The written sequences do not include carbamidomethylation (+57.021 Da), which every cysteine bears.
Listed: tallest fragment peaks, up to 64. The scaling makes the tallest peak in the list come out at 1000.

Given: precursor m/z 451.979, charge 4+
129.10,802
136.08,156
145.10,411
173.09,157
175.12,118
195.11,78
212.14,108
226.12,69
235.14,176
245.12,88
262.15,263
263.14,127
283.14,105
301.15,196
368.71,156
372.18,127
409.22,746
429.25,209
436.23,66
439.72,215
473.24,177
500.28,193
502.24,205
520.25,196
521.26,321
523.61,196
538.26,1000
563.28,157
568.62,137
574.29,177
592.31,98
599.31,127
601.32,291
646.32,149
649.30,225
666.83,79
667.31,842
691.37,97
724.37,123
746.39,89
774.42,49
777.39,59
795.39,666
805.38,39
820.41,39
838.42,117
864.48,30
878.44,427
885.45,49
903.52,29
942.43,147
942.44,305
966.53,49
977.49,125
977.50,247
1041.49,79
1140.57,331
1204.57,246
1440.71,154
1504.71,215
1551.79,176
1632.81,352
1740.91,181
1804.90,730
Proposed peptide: SKQEQASVNSTARENR
Estimated confidence: low
Precursor neutral mass: 1803.887 Da
Interpreted peaks:
ion	m/z
precursor	1804.90
y14^2+	795.39
b10-H2O^2+	521.26
b5^2+	301.15
y4	574.29
b4	473.24
y1	175.12
y6	746.39
y12^2+	666.83
b10-H2O	1041.49

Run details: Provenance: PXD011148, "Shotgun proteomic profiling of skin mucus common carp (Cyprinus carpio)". Organism(s): Cyprinus carpio. Mucus solubilized in urea/thiourea/CHAPS lysis buffer, sonicated; 1D SDS-PAGE, silver staining, in-gel trypsin digestion; nano-LC on a 25 cm PepMap C18 column, TripleTOF 5600+ with IDA library runs and SWATH quantification. Sample conditions: material: skin mucus; treatment: Ichthyophthirius multifiliis exposure by cohabitation; time: 9 days post-exposure; group: exposed 9 days. The protease used was trypsin. The data come from TripleTOF 5600.